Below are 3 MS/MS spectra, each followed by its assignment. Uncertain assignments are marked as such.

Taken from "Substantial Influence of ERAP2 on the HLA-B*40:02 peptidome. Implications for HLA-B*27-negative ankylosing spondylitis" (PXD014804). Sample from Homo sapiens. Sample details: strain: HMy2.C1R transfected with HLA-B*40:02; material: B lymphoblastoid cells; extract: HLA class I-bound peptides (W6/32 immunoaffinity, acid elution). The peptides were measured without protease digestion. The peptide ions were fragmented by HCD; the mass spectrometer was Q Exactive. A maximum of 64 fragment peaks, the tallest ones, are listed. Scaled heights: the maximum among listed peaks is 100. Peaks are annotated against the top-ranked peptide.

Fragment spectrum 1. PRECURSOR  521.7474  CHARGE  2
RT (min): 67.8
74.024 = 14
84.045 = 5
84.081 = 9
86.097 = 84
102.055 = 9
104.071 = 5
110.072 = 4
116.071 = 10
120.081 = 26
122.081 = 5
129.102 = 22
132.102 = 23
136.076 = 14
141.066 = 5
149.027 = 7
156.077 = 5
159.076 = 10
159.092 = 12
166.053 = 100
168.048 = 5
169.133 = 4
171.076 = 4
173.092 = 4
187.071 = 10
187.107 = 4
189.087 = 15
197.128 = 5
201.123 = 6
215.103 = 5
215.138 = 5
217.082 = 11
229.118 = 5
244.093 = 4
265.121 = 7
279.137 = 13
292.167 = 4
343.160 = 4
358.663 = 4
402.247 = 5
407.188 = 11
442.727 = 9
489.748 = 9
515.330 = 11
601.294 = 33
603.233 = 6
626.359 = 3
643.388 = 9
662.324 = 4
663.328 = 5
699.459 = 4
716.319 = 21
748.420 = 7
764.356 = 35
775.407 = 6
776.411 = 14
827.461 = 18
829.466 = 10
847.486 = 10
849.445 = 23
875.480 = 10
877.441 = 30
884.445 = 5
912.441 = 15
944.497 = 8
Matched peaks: y1 = 166.053, immonium L/I = 86.097, b6 = 764.356, b5 = 601.294, b7 = 877.441, a7 = 849.445, immonium Y = 136.076, y2 = 279.137, precursor-64^2+ = 489.748, y1-64 = 102.055, y2-64 = 215.138
Top hit: RDLTDYLM[+15.9949]
Match confidence: fairly high
Could also be: nothing close

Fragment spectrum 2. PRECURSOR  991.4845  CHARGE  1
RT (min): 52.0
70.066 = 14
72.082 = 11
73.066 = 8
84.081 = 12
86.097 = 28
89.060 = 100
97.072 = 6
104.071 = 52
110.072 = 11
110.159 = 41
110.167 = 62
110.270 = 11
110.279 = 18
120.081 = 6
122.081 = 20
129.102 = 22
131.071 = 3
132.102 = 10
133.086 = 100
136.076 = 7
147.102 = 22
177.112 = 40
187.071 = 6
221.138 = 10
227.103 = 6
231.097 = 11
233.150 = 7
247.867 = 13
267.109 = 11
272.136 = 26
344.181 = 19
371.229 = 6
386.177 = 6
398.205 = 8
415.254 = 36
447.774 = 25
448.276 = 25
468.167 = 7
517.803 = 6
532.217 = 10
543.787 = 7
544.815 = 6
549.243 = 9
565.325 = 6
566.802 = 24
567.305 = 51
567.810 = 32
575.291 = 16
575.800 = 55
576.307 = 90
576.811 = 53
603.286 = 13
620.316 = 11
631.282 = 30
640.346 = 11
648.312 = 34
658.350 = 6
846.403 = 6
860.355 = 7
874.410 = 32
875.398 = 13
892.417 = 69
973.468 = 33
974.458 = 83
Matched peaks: precursor-17 = 974.458, b5 = 648.312, precursor-18 = 973.468, b7 = 874.410, b5-17 = 631.282, b2 = 272.136, y3 = 344.181, immonium P = 70.066, immonium V = 72.082, a5 = 620.316, b4-17 = 532.217, b4 = 549.243, immonium Y = 136.076, b3 = 386.177
Top hit: RDNYVPEV
Match confidence: fairly high
Could also be: nothing close

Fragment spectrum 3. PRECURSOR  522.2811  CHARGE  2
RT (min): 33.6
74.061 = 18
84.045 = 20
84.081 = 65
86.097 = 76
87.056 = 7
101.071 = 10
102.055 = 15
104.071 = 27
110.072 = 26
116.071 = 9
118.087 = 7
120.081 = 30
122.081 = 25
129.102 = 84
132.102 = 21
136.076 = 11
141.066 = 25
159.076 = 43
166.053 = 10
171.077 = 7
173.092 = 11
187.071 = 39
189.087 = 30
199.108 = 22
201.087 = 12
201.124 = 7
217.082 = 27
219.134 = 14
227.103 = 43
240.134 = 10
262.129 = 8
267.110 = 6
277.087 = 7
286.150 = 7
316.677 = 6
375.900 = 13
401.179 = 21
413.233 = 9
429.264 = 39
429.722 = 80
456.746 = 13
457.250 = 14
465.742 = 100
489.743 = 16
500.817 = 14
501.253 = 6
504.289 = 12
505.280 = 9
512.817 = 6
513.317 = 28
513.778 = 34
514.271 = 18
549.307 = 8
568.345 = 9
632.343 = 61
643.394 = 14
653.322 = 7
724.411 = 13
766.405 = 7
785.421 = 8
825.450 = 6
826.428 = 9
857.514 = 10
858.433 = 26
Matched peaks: none
Top hit: unidentified